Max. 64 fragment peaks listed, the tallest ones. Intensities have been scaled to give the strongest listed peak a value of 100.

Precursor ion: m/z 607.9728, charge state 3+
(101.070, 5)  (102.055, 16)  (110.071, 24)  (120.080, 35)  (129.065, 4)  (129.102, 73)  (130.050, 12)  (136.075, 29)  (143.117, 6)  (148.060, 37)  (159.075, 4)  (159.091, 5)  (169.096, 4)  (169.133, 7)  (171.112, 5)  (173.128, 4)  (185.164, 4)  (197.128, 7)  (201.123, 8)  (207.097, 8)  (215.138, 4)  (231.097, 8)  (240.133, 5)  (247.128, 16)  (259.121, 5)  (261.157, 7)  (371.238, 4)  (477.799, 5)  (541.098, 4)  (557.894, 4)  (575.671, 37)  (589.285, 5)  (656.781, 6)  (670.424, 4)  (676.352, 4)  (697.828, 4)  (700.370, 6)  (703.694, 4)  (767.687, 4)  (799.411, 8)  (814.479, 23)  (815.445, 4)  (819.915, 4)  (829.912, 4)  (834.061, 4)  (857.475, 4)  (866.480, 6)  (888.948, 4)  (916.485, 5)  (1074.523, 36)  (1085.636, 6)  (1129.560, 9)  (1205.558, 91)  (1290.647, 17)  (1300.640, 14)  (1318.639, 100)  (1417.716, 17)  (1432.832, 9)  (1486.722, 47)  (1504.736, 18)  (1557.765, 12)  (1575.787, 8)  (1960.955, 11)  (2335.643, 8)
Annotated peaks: 148.060 (y1 +E), 247.128 (y2 +V), 159.075 (b2 +AS), 700.370 (b6), 1074.523 (b10), 1205.558 (b11 +M), 1318.639 (b12 +L), 1417.716 (b13 +V), 1504.736 (b14 +S), 1575.787 (b15 +A), 130.050 (y1-18), 1300.640 (b12-18), 1486.722 (b14-18), 1557.765 (b15-18), 1290.647 (a12), 143.117 (internal AV-28), 171.112 (internal AV), 173.128 (internal LS-28), 201.123 (internal LS), 102.055 (immonium E), 110.071 (immonium H), 136.075 (immonium Y)
ID: ASKHYLSATDMLVSAVE (almost certain)
Formula: C79H128N20O27S
Precursor error: -0.7 ppm
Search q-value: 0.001
Observed mass: 1820.897 Da
Order not shown by the fragments: A1-S2, K3-L6, S7-D10

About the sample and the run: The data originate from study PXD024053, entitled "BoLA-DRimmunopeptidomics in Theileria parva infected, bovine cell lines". The biological source of the sample is Bos taurus. Proteolytic digestion was not part of the sample preparation.